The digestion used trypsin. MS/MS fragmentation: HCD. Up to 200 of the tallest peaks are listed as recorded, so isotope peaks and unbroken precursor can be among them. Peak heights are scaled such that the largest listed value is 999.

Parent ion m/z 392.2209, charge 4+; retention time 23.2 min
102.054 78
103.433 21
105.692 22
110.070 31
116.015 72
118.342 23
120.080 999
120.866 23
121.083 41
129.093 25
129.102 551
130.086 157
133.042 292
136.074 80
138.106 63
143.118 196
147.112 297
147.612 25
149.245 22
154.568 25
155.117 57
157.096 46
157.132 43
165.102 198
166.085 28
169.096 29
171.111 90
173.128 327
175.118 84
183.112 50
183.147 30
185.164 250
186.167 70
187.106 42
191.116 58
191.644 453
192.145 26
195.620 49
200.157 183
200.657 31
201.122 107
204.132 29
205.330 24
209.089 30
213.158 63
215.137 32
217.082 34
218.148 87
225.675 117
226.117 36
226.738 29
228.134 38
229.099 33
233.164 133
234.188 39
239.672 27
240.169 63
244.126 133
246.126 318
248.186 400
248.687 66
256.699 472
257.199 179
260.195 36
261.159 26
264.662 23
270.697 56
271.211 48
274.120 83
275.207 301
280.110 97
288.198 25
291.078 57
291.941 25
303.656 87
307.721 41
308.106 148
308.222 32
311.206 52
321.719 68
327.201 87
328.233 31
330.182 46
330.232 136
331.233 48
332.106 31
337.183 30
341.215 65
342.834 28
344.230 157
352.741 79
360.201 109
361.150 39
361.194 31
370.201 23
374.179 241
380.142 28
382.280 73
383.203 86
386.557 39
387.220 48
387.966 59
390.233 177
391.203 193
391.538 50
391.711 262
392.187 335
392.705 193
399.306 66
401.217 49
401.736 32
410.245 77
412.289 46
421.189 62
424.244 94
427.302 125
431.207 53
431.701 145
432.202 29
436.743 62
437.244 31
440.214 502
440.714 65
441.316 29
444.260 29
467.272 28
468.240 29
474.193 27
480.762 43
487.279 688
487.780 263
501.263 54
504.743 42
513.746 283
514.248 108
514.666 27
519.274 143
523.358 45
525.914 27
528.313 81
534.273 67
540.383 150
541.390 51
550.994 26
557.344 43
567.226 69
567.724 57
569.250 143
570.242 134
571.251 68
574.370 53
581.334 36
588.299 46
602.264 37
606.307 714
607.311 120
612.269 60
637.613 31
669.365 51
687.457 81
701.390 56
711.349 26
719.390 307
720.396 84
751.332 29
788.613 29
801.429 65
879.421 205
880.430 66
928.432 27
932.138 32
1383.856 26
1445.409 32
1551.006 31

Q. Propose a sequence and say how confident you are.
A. KKAVLFC[+57.0215]LSEDKK
P(correct): 99%

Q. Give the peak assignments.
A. 102.054 = E immonium | 120.080 = F immonium | 121.083 = F immonium isotope | 129.102 = b2++ | 130.086 = y1-NH3 | 133.042 = C(cam) immonium | 138.106 = y2++ | 143.118 = internal AV-CO | 147.112 = y1 | 171.111 = internal AV | 173.128 = internal LS-CO | 183.112 = internal LS-H2O | 185.164 = internal VL-CO | 186.167 = internal VL-CO isotope | 187.106 = y3-NH3++ | 195.620 = y3++ | 201.122 = internal LS | 213.158 = internal VL | 217.082 = internal SE | 233.164 = internal LF-CO | 240.169 = b2-NH3 | 244.126 = internal DK | 246.126 = internal C[+57.0215]L-CO | 257.199 = y2-H2O | 261.159 = internal LF | 270.697 = b5++ | 274.120 = internal C[+57.0215]L | 275.207 = y2 | 280.110 = internal FC[+57.0215]-CO | 303.656 = y5++ | 308.106 = internal FC[+57.0215] | 311.206 = b3-NH3 | 328.233 = b3 | 332.106 = internal SED | 342.834 = y8+++ | 344.230 = b6++ | 360.201 = y6++ | 361.150 = internal C[+57.0215]LS | 387.966 = prec-NH3++++ | 390.233 = y3 | 399.306 = a4 | 412.289 = internal KAVL | 421.189 = internal LFC[+57.0215] | 424.244 = b7++ | 427.302 = b4 | 431.207 = y7-H2O++ | 431.701 = y7-NH3++ | 432.202 = y7-NH3++ isotope | 440.214 = y7++ | 440.714 = y7++ isotope | 501.263 = y4-H2O | 504.743 = y8-H2O++ | 513.746 = y8++ | 514.248 = y8++ isotope | 519.274 = y4 | 523.358 = b5-NH3 | 534.273 = internal LFC[+57.0215]L | 540.383 = b5 | 541.390 = b5 isotope | 588.299 = y5-H2O | 606.307 = y5 | 607.311 = y5 isotope | 687.457 = b6 | 701.390 = y6-H2O | 719.390 = y6 | 720.396 = y6 isotope | 879.421 = y7 | 880.430 = y7 isotope

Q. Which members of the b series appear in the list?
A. b2, b3, b4, b5, b6 and b7.

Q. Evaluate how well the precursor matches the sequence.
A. We calculate m/z 392.2235, so the error is -6.5 ppm.

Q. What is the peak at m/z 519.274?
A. The ion y4 gives the peak at m/z 519.274; it corresponds to the last 4 residues (EDKK), charge 1+.